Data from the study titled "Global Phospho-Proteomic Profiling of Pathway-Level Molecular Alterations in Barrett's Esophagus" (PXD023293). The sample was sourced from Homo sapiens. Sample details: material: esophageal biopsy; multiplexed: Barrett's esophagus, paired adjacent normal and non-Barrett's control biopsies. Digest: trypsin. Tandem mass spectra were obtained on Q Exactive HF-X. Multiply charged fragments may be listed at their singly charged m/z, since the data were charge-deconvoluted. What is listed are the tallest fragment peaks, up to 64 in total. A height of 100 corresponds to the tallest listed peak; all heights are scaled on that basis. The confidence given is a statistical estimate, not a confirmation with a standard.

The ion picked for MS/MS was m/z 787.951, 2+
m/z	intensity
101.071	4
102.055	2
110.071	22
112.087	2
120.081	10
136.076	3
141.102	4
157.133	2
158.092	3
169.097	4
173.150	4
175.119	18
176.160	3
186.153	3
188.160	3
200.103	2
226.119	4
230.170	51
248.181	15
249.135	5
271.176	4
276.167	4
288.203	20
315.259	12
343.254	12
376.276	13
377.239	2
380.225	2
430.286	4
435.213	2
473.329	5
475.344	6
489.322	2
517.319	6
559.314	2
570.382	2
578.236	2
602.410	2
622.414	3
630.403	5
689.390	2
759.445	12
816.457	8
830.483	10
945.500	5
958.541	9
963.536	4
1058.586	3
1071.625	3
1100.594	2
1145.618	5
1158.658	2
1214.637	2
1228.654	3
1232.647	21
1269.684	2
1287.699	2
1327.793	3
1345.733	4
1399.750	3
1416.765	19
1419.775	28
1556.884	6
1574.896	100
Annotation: 101.071 (immonium Q), 102.055 (immonium E), 112.087 (immonium R-NH3), 158.092 (y1-NH3), 175.119 (y1), 230.170 (whole tag), 271.176 (y2-NH3), 288.203 (y2), 315.259 (a1), 343.254 (b1), 430.286 (b2), 489.322 (a3), 517.319 (b3), 602.410 (a4), 630.403 (b4), 759.445 (b5), 816.457 (y7), 830.483 (b6), 945.500 (y8), 958.541 (b7), 1058.586 (y9), 1071.625 (b8), 1145.618 (y10), 1158.658 (b9), 1214.637 (y11-H2O), 1232.647 (y11), 1269.684 (b10-H2O), 1287.699 (b10), 1574.896 (parent)
Proposed peptide: [+229.1629]-ISSIEAQLSELR [99%]
Formula: C65[13C]4H120N17[15N]O23
Monoisotopic mass: 1573.8878 Da
Intensity explained: 62%
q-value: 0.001
Source protein: Keratin, type I cytoskeletal 13 (KRT13, P13646)
Measured neutral mass: 1573.887 Da
Termini: one end was not made by the enzyme
Order not shown by the fragments: none